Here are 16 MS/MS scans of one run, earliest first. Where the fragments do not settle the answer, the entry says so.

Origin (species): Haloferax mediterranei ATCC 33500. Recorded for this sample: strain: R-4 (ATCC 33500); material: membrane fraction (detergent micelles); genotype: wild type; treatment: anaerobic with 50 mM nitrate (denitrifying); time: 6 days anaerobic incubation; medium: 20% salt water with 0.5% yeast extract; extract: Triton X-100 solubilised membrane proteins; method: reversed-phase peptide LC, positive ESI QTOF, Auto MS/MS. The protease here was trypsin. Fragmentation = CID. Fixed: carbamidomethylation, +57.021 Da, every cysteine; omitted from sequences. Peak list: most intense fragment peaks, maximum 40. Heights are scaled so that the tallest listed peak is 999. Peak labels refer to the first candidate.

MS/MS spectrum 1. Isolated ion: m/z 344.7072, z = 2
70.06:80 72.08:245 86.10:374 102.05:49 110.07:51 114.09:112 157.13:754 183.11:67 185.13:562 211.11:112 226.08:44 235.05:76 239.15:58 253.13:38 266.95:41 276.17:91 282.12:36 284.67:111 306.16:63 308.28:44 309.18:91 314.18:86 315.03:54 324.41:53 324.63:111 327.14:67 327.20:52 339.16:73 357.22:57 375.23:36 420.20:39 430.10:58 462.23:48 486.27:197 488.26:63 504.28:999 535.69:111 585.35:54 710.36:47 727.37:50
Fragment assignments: none
Top hit: unassigned
Observed mass: 687.400 Da

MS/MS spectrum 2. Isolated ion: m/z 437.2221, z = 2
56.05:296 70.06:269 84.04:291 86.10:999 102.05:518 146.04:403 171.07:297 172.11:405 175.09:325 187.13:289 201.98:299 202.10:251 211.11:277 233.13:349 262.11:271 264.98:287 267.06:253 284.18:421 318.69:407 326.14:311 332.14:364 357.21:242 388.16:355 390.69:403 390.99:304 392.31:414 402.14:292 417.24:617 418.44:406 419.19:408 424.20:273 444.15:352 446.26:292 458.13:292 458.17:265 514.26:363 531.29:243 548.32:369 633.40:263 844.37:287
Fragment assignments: none
Top hit: unidentified
Observed mass: 872.430 Da

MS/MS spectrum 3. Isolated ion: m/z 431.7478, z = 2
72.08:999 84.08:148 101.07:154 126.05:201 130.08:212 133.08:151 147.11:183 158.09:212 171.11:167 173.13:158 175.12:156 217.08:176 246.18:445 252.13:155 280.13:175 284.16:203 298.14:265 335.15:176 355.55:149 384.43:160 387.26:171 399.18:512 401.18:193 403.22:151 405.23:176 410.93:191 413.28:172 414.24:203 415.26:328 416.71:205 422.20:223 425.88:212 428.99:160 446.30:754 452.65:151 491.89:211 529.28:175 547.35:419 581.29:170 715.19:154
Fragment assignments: immonium V 72.08, immonium K-NH3 84.08, y1 147.11, b2 217.08, y2 246.18, b3-H2O 298.14, b4-H2O 399.18, y4 446.30, y5 547.35
Top hit: ESVTSIVK
How sure: more likely than not
Other candidates: n/a
Observed mass: 861.481 Da

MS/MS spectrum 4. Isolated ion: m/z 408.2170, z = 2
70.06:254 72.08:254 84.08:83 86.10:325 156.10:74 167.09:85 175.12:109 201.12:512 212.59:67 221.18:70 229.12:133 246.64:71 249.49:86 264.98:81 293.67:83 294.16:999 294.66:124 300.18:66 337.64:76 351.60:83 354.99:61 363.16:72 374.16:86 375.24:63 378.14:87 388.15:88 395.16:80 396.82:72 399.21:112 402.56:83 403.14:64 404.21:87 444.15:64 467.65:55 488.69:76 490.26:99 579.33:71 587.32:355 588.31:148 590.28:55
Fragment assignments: immonium P 70.06, immonium L/I 86.10, y1 175.12, a2 201.12, b2 229.12, y5(2+) 294.16, y3 375.24, prec-H2O(2+) 399.21, y4 490.26, y5 587.32
Top hit: DLPDSLR
How sure: about even
Other candidates: n/a
Observed mass: 814.419 Da

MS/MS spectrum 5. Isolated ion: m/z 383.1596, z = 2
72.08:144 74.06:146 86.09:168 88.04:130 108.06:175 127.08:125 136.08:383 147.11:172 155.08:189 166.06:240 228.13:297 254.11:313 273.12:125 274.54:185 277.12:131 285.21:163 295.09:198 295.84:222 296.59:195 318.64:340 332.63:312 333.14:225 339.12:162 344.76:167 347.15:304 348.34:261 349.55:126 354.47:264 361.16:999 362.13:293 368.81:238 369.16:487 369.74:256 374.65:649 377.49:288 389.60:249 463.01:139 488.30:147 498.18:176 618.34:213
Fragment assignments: none
Top hit: unassigned
Observed mass: 764.305 Da

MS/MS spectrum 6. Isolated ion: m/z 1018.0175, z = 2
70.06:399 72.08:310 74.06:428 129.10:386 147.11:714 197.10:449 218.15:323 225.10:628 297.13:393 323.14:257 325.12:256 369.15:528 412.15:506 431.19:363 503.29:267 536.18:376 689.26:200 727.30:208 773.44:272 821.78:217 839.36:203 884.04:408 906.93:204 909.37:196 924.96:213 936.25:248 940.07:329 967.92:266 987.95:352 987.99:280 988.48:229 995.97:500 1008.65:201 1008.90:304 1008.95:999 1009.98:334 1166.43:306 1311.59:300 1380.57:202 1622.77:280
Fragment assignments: none
Top hit: not identified
Observed mass: 2034.020 Da

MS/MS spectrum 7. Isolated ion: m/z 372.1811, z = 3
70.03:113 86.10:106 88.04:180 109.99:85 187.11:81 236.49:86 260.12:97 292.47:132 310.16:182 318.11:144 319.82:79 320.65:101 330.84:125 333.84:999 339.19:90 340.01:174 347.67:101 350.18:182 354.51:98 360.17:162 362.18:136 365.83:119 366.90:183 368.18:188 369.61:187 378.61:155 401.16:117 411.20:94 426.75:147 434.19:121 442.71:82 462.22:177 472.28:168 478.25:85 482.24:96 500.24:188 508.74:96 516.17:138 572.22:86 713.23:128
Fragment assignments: none
Top hit: no confident match
Observed mass: 1113.521 Da

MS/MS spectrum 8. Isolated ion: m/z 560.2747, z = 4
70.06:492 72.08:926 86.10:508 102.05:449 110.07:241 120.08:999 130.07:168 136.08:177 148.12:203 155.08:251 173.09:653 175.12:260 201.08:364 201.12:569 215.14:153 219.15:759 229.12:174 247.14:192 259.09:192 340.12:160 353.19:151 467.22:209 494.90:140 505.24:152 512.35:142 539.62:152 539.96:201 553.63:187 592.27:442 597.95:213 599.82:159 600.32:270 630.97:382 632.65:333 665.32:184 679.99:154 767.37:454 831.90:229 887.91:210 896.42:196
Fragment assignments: immonium P 70.06, immonium V 72.08, immonium L/I 86.10, immonium E 102.05, immonium H 110.07, immonium F 120.08, immonium Y 136.08, a2 173.09, y1 175.12, b2 201.08, int. VE-CO 201.12, int. FV-CO 219.15, int. VE 229.12, int. FV 247.14, int. EE 259.09, y3 467.22, y14(3+) 597.95, y9(2+) 599.82, y15(3+) 630.97, y16(3+) 679.99, y12(2+) 767.37, y13(2+) 831.90, y14-NH3(2+) 887.91, y14(2+) 896.42
Top hit: AEFVEEYGDHPIRLDYER
How sure: highly likely
Other candidates: n/a
Chemical formula: C100H144N26O33 | Explained intensity: 74% | Observed mass: 2237.070 Da

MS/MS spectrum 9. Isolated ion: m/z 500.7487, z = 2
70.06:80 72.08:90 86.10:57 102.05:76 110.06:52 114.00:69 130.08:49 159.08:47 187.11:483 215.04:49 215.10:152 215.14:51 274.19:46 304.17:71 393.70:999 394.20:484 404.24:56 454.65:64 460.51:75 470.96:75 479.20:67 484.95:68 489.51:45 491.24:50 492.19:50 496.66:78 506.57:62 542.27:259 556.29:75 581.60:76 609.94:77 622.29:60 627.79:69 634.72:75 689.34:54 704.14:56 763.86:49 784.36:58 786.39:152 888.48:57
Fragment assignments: immonium P 70.06, immonium V 72.08, a2 187.11, b2 215.10, y6(2+) 393.70, y4 542.27, y5 689.34, y6 786.39
Top hit: DVPFGFYR
How sure: about even
Other candidates: n/a
Observed mass: 999.483 Da

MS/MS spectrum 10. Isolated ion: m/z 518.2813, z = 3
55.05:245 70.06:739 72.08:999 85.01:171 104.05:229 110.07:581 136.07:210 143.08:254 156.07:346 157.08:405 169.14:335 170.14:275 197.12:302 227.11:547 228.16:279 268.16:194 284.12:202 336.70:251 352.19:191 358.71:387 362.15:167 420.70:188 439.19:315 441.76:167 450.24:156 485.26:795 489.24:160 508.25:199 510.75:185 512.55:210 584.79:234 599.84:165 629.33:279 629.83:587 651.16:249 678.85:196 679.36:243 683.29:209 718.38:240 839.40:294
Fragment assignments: none
Top hit: no peptide assigned
Observed mass: 1551.822 Da

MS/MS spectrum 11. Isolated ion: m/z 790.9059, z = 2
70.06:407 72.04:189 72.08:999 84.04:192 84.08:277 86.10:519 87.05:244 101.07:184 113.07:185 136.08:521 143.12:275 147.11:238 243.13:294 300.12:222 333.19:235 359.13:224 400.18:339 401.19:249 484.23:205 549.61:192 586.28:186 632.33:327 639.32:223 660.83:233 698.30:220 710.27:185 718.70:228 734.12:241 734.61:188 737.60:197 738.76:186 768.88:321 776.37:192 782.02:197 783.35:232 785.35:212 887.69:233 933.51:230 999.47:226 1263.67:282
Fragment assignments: none
Top hit: unknown
Observed mass: 1579.797 Da

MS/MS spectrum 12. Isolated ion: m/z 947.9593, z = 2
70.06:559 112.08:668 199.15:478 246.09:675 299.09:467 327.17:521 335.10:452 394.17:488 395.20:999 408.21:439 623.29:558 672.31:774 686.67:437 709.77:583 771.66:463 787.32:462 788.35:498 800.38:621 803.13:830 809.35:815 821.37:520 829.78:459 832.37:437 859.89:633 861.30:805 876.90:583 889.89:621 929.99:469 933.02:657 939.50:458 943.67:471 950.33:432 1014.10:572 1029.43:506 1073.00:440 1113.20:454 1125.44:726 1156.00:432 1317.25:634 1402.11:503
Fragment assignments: none
Top hit: not identified
Observed mass: 1893.904 Da

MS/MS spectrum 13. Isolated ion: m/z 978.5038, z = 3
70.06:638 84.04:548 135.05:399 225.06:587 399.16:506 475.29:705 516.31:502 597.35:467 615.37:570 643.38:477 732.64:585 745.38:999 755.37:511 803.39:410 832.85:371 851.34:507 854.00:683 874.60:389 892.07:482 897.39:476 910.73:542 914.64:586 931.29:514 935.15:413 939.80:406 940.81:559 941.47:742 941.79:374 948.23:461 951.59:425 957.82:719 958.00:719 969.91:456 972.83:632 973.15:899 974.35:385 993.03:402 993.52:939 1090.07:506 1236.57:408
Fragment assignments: none
Top hit: none found
Observed mass: 2932.490 Da

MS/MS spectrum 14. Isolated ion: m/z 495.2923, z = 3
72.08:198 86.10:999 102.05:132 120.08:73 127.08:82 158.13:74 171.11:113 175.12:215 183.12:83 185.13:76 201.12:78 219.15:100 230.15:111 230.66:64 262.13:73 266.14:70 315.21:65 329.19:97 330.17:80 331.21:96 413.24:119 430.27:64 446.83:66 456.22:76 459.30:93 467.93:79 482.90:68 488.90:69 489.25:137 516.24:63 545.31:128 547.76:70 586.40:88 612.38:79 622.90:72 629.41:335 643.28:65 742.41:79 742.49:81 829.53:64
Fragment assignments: none
Top hit: unassigned
Observed mass: 1482.855 Da

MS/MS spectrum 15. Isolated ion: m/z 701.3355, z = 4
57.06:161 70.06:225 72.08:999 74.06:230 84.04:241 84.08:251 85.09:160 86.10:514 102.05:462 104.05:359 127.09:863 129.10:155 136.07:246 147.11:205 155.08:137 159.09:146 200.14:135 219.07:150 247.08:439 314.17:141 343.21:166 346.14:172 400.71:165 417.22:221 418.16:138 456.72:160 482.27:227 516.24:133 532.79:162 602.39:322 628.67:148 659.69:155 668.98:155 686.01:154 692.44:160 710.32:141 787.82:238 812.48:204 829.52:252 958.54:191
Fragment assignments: none
Top hit: unassigned
Observed mass: 2801.313 Da

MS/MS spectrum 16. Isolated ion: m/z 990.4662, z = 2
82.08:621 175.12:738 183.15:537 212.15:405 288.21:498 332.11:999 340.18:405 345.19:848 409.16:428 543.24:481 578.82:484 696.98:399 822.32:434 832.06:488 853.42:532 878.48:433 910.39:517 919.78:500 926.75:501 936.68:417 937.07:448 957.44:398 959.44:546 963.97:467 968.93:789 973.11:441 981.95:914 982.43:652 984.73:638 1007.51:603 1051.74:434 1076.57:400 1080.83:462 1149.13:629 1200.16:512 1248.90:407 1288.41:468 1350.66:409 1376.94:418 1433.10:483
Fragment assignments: none
Top hit: unknown
Observed mass: 1978.918 Da